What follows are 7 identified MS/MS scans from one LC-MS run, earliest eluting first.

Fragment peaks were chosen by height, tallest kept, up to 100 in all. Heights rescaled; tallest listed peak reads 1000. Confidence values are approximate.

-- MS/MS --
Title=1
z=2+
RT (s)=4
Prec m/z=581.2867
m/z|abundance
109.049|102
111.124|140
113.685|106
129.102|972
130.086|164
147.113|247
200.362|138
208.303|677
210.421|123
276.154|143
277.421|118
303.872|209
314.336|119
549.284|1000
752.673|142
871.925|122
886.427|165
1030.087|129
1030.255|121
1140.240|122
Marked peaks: [(549.28, "prec-CH4SO++"), (129.10, "y1-H2O"), (147.11, "y1"), (886.43, "b7"), (130.09, "y1-NH3"), (276.15, "y2")]
Proposed peptides:
1. KM(+15.99)M(+15.99)ATYKEK	0.90
Modifications: oxidation on M2 and oxidation on M3
Theoretical neutral mass: 1160.5570 Da
Matched intensity: 53%
Protein match: Succinate dehydrogenase [ubiquinone] iron-sulfur subunit, mitochondrial (SDHB, P21912)
Position in protein: 268-276
Organism: Homo sapiens

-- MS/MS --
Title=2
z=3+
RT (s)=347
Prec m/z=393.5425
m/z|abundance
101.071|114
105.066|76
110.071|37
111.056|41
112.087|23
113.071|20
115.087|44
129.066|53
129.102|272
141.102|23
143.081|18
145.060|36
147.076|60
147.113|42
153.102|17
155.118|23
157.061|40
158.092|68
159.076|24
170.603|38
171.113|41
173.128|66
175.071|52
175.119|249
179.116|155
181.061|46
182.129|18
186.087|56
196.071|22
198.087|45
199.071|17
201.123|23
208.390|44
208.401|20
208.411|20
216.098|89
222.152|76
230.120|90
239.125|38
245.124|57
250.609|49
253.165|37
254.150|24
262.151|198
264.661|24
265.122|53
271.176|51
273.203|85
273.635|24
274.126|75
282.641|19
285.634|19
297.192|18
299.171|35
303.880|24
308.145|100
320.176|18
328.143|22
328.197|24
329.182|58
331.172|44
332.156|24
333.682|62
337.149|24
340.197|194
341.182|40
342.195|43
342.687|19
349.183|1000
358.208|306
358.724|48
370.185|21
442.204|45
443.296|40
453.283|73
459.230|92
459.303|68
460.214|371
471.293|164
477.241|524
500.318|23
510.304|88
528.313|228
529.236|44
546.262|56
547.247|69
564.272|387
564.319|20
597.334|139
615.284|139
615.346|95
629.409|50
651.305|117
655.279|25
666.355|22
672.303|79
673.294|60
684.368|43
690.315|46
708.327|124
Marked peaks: [(349.18, "y3"), (477.24, "y4"), (564.27, "y5"), (460.21, "y4-NH3"), (358.21, "b4"), (175.12, "y1"), (528.31, "b6"), (262.15, "y2"), (340.20, "b4-H2O"), (471.29, "b5"), (597.33, "b7-H2O"), (708.33, "y7"), (651.31, "y6"), (101.07, "imm Q"), (615.35, "b7"), (459.23, "y4-H2O"), (230.12, "y4-H2O++"), (216.10, "internal SQ"), (510.30, "b6-H2O"), (274.13, "y5-NH3++"), (453.28, "b5-H2O"), (547.25, "y5-NH3"), (158.09, "y1-NH3"), (173.13, "internal SL-CO"), (147.08, "internal SS-CO"), (329.18, "internal ASLG"), (245.12, "y2-NH3"), (546.26, "y5-H2O"), (175.07, "internal SS"), (271.18, "b3"), (690.32, "y7-H2O"), (198.09, "internal SQ-H2O"), (331.17, "y3-H2O"), (115.09, "internal AA-CO"), (684.37, "b8-H2O"), (171.11, "internal LG"), (157.06, "internal SS-H2O"), (341.18, "b4-NH3"), (443.30, "a5"), (170.60, "b4-H2O++"), (239.13, "y4++"), (253.17, "b3-H2O"), (145.06, "internal GS"), (299.17, "b7-H2O++"), (273.64, "y5-H2O++"), (332.16, "y3-NH3"), (264.66, "b6++"), (254.15, "b3-NH3"), (159.08, "internal AS"), (500.32, "a6"), (201.12, "internal SL"), (112.09, "imm R-NH3"), (342.69, "b8-H2O++"), (282.64, "y5++"), (143.08, "internal AA"), (182.13, "b2-H2O")]
Proposed peptides:
1. KAASLGSSQSSR	0.99
Modifications: none
Theoretical neutral mass: 1177.6051 Da
Matched intensity: 73%
Protein match: Isoform 5 of Calpastatin (CAST, P20810-5)
Position in protein: 48-59
Organism: Homo sapiens

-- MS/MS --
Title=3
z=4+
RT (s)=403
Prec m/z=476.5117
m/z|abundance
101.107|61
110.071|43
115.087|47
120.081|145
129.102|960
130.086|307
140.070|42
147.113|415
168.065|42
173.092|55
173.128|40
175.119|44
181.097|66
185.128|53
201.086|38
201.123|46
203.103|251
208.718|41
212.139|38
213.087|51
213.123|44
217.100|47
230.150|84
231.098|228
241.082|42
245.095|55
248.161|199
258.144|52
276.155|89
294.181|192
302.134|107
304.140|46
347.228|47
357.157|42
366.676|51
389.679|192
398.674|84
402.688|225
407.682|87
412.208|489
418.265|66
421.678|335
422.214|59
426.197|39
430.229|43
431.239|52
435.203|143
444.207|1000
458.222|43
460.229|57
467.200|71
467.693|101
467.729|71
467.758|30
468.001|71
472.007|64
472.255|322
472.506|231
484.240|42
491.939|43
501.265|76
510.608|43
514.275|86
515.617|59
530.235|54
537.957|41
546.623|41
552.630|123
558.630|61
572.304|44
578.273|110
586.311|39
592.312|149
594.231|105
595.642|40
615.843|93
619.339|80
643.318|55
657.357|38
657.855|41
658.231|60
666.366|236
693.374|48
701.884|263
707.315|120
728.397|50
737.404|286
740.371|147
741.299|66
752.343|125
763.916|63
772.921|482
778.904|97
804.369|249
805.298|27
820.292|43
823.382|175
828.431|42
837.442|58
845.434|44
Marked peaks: [(129.10, "y1-H2O"), (772.92, "y15++"), (147.11, "y1"), (472.26, "prec-NH3++++"), (130.09, "y1-NH3"), (737.40, "y14++"), (701.88, "y13++"), (666.37, "y12++"), (472.51, "prec-NH3++++ iso1"), (248.16, "y2"), (592.31, "y17+++"), (552.63, "b16+++"), (302.13, "internal TEA"), (778.90, "b15++"), (615.84, "y11++"), (230.15, "b2"), (619.34, "y6"), (501.27, "b5"), (418.27, "y4"), (472.01, "prec-H2O++++"), (763.92, "y15-H2O++"), (101.11, "a1"), (558.63, "y16+++"), (515.62, "y15+++"), (837.44, "y16++"), (258.14, "y5-NH3++"), (728.40, "y14-H2O++"), (693.37, "y13-NH3++"), (347.23, "y3"), (201.12, "y4-NH3++"), (845.43, "y8"), (213.12, "b2-NH3"), (572.30, "b6"), (491.94, "y14+++"), (430.23, "b4"), (484.24, "b5-NH3"), (828.43, "b16++"), (657.86, "y12-NH3++"), (586.31, "b17+++"), (657.36, "y12-H2O++"), (212.14, "b2-H2O")]
Proposed peptides:
1. KTEAAATTRKPESNAVTK	0.99
Modifications: none
Theoretical neutral mass: 1902.0171 Da
Matched intensity: 47%
Protein match: Microtubule-associated protein 4 (MAP4, P27816)
Position in protein: 959-976
Organism: Homo sapiens

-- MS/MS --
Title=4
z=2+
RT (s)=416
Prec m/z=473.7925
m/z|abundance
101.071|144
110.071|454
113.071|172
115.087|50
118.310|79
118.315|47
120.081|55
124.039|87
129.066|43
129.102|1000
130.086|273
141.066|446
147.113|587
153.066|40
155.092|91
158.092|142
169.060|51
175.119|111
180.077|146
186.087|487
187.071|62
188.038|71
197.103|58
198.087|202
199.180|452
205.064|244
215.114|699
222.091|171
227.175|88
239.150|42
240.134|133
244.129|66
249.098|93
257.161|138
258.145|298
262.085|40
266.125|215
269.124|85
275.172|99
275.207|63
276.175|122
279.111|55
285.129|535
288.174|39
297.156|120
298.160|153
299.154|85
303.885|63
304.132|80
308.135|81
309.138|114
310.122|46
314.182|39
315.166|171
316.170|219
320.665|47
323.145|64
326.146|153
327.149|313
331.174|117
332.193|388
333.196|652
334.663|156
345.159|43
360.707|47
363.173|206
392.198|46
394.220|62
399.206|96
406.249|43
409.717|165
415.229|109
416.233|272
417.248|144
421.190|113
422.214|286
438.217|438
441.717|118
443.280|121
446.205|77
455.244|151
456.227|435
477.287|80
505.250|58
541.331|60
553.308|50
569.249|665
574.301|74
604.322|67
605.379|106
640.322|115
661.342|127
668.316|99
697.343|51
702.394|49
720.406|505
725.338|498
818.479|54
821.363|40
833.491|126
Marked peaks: [(129.10, "y1-H2O"), (147.11, "y1"), (720.41, "y6"), (199.18, "a2"), (130.09, "y1-NH3"), (417.25, "y7++"), (833.49, "y7"), (605.38, "y5"), (227.18, "b2"), (477.29, "y4"), (275.21, "y2"), (541.33, "b5"), (702.39, "y6-H2O"), (360.71, "y6++"), (406.25, "y3")]
Proposed peptides:
1. LIDKAMKK	0.99
Modifications: none
Theoretical neutral mass: 945.5681 Da
Matched intensity: 21%
Protein match: Mitochondrial fission 1 protein (FIS1, Q9Y3D6)
Position in protein: 113-120
Organism: Homo sapiens

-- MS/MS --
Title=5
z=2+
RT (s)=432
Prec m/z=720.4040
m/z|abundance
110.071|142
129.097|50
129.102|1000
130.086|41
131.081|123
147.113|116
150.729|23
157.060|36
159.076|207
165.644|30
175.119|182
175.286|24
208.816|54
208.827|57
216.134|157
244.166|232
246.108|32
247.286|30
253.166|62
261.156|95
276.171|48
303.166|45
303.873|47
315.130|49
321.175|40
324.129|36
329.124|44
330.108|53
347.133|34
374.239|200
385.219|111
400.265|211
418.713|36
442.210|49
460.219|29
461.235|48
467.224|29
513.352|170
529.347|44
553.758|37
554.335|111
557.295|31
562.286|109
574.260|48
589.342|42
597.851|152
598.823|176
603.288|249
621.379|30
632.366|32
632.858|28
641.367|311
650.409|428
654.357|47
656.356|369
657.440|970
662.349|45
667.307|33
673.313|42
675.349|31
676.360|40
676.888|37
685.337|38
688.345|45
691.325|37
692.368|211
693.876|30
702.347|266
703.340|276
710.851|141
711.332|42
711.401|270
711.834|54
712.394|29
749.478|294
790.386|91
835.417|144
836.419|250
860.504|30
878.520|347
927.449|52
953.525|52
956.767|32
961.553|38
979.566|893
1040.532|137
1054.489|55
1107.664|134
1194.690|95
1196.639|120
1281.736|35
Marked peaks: [(129.10, "y1-H2O"), (979.57, "y8"), (650.41, "y5"), (878.52, "y7"), (641.37, "y11++"), (749.48, "y6"), (711.40, "prec-H2O++"), (244.17, "y2"), (400.27, "y3"), (159.08, "b2"), (598.82, "b11++"), (513.35, "y4"), (216.13, "internal SK"), (597.85, "y10++"), (110.07, "imm H"), (1040.53, "b10"), (1107.66, "y9"), (131.08, "a2"), (1196.64, "b11"), (147.11, "y1"), (554.34, "y9++"), (562.29, "b6"), (1194.69, "y10"), (790.39, "b8"), (927.45, "b9"), (315.13, "b4-H2O"), (461.24, "b5"), (303.17, "internal SSK"), (589.34, "y10-NH3++"), (673.31, "b7-H2O"), (130.09, "y1-NH3"), (961.55, "y8-H2O"), (676.89, "y12++"), (691.33, "b7"), (1281.74, "y11"), (246.11, "b3"), (632.37, "y11-H2O++"), (860.50, "y7-H2O"), (467.22, "internal TEVH"), (632.86, "y11-NH3++")]
Proposed peptides:
1. SASSKTEVHIRPK	0.99
Modifications: none
Theoretical neutral mass: 1438.7892 Da
Matched intensity: 57%
Protein match: Cytosol aminopeptidase (LAP3, P28838)
Position in protein: 225-237
Organism: Homo sapiens

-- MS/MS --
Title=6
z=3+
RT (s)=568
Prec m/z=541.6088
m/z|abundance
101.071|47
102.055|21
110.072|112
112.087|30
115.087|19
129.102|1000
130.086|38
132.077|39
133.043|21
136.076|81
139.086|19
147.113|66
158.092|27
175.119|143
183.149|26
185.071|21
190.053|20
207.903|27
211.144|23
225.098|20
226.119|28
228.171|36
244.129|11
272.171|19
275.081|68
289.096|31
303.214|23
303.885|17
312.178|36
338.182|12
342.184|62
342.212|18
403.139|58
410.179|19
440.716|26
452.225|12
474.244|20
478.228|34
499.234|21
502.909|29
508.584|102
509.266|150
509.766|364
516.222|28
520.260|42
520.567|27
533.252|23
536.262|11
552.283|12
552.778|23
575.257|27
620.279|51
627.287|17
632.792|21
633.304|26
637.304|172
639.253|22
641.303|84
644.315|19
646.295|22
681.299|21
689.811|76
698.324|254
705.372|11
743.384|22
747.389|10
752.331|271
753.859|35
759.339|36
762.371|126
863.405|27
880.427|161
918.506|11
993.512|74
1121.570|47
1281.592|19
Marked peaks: [(752.33, "y6"), (698.32, "y11++"), (637.30, "y5"), (880.43, "y7"), (175.12, "y1"), (762.37, "y12++"), (508.58, "y12+++"), (641.30, "y10++"), (136.08, "imm Y"), (689.81, "y11-NH3++"), (993.51, "y8"), (403.14, "internal NC(+57.02)Q"), (620.28, "y5-NH3"), (1121.57, "y9"), (101.07, "imm Q"), (228.17, "b2"), (753.86, "y12-NH3++"), (112.09, "imm R-NH3"), (516.22, "internal NC(+57.02)QL"), (863.41, "y7-NH3"), (158.09, "y1-NH3"), (440.72, "y7++"), (211.14, "b2-NH3"), (552.78, "y9-NH3++"), (743.38, "b6"), (632.79, "y10-NH3++"), (133.04, "imm C(cam)"), (1281.59, "y10"), (342.21, "b3"), (452.23, "y3"), (552.28, "y9-H2O++"), (338.18, "y2")]
Proposed peptides:
1. VKNC(+57.02)QLKDQGNYR	0.99
Modifications: carbamidomethylation on C4
Theoretical neutral mass: 1621.7995 Da
Matched intensity: 44%
Protein match: Titin (TTN, Q8WZ42)
Position in protein: 9643-9655
Organism: Homo sapiens

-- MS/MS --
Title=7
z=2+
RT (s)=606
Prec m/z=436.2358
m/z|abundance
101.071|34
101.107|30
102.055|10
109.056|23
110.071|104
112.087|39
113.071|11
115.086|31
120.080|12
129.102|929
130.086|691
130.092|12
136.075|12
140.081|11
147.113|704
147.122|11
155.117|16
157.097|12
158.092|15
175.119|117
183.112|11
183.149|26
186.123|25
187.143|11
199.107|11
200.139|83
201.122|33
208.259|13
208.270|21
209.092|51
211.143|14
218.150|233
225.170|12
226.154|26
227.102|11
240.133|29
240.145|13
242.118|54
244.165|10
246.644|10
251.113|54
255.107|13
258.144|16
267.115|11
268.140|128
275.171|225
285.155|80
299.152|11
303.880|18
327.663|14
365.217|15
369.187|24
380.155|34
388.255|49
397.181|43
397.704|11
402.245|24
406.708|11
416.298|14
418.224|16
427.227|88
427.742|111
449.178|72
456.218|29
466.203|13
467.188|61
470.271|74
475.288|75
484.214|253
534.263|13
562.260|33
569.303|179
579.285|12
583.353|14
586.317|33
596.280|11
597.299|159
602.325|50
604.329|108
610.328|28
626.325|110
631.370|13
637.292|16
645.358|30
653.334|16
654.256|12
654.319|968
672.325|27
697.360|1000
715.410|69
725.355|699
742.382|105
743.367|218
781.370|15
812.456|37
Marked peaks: [(697.36, "a7"), (654.32, "b6"), (129.10, "y1-H2O"), (147.11, "y1"), (725.36, "b7"), (130.09, "y1-NH3"), (484.21, "b4"), (218.15, "y2"), (275.17, "y3"), (569.30, "a5"), (597.30, "b5"), (268.14, "b2"), (626.33, "a6"), (604.33, "y6"), (427.23, "prec-H2O++"), (200.14, "y2-H2O"), (475.29, "y5"), (467.19, "b4-NH3"), (251.11, "b2-NH3"), (388.26, "y4"), (397.18, "b3"), (112.09, "imm R-NH3"), (101.07, "imm Q"), (380.16, "b3-NH3"), (201.12, "y2-NH3"), (586.32, "y6-H2O"), (101.11, "imm K"), (456.22, "a4"), (369.19, "a3"), (258.14, "y3-NH3"), (637.29, "b6-NH3"), (327.66, "b6++"), (240.15, "a2"), (466.20, "b4-H2O"), (579.29, "b5-H2O"), (299.15, "b5++"), (102.06, "imm E")]
Proposed peptides:
1. (-17.03)-QRESLGAK	0.99
Modifications: cyclisation to pyroglutamate on the N-terminus
Theoretical neutral mass: 870.4559 Da
Matched intensity: 79%
Protein match: 2-oxoadipate dehydrogenase complex component E1 (DHTKD1, Q96HY7)
Position in protein: 819-826
Organism: Homo sapiens

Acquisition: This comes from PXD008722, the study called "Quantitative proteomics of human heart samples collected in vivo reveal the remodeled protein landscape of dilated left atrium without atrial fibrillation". Derived from Homo sapiens. Digestion was done with trypsin. Precursors were fragmented using HCD; instrument: Q Exactive.